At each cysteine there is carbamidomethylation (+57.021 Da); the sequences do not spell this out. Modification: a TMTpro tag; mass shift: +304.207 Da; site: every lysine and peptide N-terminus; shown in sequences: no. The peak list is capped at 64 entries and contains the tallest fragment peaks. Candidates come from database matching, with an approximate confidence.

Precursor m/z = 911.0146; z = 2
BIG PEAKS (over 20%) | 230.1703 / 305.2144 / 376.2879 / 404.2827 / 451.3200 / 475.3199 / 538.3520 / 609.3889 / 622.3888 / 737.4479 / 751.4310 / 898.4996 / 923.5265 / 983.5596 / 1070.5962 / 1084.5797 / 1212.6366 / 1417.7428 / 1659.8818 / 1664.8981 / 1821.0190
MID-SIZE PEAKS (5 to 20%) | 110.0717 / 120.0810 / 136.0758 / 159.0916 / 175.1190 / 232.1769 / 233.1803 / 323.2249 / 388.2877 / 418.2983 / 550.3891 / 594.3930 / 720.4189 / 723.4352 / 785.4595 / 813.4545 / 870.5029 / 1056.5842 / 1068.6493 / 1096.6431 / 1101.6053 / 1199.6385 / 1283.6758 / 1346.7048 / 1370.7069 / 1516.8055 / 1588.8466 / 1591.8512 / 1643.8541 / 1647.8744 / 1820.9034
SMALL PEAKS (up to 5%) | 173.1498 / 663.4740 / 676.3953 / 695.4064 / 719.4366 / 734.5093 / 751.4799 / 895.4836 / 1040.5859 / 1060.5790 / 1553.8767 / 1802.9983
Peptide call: VAFEFWQASK (very strong, 99%)
Calculated mass: 1820.0118 Da; Bond coverage: 9 of 9; Protein match: Low density lipoprotein receptor adapter protein 1 isoform X1 (LDLRAP1, A0A9F5IG92); Residues: 122-131; Protein's organism: Python bivittatus; Neutral mass: 1820.015 Da; Order not shown by the fragments: none
Fragment matches: 120.08 is immonium F | 159.09 is immonium W | 305.21 is cleaved tag | 376.29 is a1 | 404.28 is b1 | 451.32 is y1 | 475.32 is b2 | 538.35 is y2 | 594.39 is a3 | 609.39 is y3 | 622.39 is b3 | 719.44 is y4-H2O | 720.42 is y4-NH3 | 723.44 is a4 | 737.45 is y4 | 751.43 is b4 | 870.50 is a5 | 898.50 is b5 | 923.53 is y5 | 1056.58 is a6 | 1070.60 is y6 | 1084.58 is b6 | 1199.64 is y7 | 1212.64 is b7 | 1283.68 is b8 | 1346.70 is y8 | 1370.71 is b9 | 1417.74 is y9 | 1821.02 is parent

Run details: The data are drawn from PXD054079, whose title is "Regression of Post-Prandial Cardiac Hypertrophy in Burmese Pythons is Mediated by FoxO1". The origin of the sample is Python bivittatus. Enzyme: trypsin. Data acquired on Q Exactive HF-X. Fragment m/z values are singly charged equivalents where a charge could be assigned, and as recorded otherwise.